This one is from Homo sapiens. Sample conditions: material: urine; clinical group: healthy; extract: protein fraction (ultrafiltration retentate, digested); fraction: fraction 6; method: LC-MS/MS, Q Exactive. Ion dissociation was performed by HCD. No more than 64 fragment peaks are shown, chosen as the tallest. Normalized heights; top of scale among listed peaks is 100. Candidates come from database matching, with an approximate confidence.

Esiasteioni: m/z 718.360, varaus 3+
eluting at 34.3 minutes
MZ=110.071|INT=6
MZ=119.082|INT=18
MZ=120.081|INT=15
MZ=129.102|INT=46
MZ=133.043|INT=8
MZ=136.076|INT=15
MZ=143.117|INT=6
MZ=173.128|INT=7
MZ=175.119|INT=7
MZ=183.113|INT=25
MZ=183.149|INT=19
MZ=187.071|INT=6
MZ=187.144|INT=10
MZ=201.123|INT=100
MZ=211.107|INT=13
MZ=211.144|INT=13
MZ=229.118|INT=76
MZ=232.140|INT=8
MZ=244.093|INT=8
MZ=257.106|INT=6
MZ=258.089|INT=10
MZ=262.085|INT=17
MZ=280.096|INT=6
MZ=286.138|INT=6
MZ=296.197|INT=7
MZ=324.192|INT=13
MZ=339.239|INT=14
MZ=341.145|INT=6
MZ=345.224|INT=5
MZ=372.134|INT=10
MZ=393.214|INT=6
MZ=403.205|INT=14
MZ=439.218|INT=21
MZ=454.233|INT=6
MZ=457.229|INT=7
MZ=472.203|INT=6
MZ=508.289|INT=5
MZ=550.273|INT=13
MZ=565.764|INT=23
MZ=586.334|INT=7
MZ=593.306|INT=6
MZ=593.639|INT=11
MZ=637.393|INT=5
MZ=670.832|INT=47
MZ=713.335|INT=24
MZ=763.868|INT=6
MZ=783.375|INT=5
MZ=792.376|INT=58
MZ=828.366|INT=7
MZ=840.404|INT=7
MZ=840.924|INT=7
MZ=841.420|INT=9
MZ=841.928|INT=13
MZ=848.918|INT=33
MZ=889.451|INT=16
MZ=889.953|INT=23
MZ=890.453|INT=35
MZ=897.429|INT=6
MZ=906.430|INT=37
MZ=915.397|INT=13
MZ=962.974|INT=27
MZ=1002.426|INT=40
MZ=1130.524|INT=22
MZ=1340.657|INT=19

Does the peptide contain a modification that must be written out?
No reportable modification.

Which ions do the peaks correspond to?
- a2, 201.12
- b2, 229.12
- y15 2+, 792.38
- y12 2+, 670.83
- y9, 1002.43
- y17 2+, 906.43
- y16 2+, 848.92
- y18 2+, 962.97
- y6, 713.34
- y10 2+, 565.76
- y10, 1130.52
- b4-H2O, 439.22
- y12, 1340.66
- int PI-CO, 183.15
- immonium Y, 136.08
- immonium F, 120.08
- y4, 403.21
- int PIK, 339.24
- y5, 550.27
- b3-H2O, 324.19
- b2-H2O, 211.11
- y8, 915.40
- int PI, 211.14
- int GGE, 244.09
- y2, 232.14
- b4, 457.23
- y16-NH3 2+, 840.40
- y7, 828.37
- y1, 175.12
- int GE, 187.07
- y17-H2O 2+, 897.43
- y14 2+, 763.87
- int GGEP, 341.15
- int DLG, 286.14
- y15-H2O 2+, 783.38

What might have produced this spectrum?
EVIDLGGEPIKSSDYFGNGR
Confidence in the match: 90%

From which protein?
Pancreatic alpha-amylase (AMY2A, P04746), residues 248 to 267 (not unique: other genes encoding it, 4).

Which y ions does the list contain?
y1, y2, y4, y5, y6, y7, y8, y9, y10, y12, y14, y15, y16, y17 and y18.

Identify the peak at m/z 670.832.
The signal at m/z 670.832 is annotated y12 2+: the last 12 residues (PIKSSDYFGNGR), charge 2+.